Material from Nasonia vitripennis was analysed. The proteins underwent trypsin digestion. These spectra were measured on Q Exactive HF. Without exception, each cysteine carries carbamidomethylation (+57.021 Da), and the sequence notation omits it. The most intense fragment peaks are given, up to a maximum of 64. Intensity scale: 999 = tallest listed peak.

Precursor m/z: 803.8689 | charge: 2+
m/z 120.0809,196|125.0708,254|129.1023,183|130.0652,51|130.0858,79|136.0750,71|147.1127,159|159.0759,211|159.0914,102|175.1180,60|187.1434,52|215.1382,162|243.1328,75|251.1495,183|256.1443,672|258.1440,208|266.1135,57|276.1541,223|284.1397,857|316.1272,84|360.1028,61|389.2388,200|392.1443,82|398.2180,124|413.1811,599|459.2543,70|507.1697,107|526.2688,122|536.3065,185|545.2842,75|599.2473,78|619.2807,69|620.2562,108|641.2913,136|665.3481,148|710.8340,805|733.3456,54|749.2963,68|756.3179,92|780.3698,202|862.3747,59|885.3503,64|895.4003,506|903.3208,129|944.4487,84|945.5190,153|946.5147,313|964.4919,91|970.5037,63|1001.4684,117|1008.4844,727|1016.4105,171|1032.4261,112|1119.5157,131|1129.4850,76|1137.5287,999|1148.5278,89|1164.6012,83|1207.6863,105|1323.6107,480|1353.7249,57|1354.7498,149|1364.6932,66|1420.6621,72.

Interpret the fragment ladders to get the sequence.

Precursor (2+) at m/z 803.8689: neutral mass 1605.723 Da.

y ions read from the C-terminal end; the starting point is water plus a proton (19.018):
y1 147.1127: +128.0949 = K
y2 276.1541: +129.0414 = E
y3 389.2388: +113.0847 = L/I
y4 536.3065: +147.0677 = F
y5 665.3481: +129.0416 = E
y6 780.3698: +115.0217 = D
y7 895.4003: +115.0305 = D
y8 1008.4844: +113.0841 = L/I
y9 1137.5287: +129.0443 = E
y10 1323.6107: +186.0820 = W
y11 1420.6621: +97.0514 = P
From the end of the y ladder to the whole peptide (MH+): 186.07 = a gap that fits W, or A + D, or E + G (order open)

Sequence with mass gaps: [186.07 Da]PWELDDEFLEK. Each L may be isoleucine.

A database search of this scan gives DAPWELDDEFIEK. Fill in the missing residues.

186.07 = DA (calculated 186.064)
The peptide's calculated mass is 1605.720 Da.

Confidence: near certain
Interpreted peaks: 1137.5287 y9, 284.1397 internal PW, 710.8340 y11²⁺, 1008.4844 y8, 256.1443 internal PW-CO, 413.1811 internal PWE, 895.4003 y7, 1323.6107 y10, 276.1541 y2, 159.0759 a2, 258.1440 y2-H2O, 780.3698 y6, 389.2388 y3, 120.0809 F immonium, 536.3065 y4, 129.1023 y1-H2O, 215.1382 internal EL-CO, 147.1127 y1, 665.3481 y5, 641.2913 internal PWELD, 1119.5157 y9-H2O, 526.2688 internal PWEL, 507.1697 internal DDEF, 159.0914 W immonium, 756.3179 internal PWELDD, 316.1272 internal WE, 392.1443 internal DEF, 130.0858 y1-NH3, 599.2473 b5, 243.1328 internal EL, 1420.6621 y11, 360.1028 internal DDE, 266.1135 b3-H2O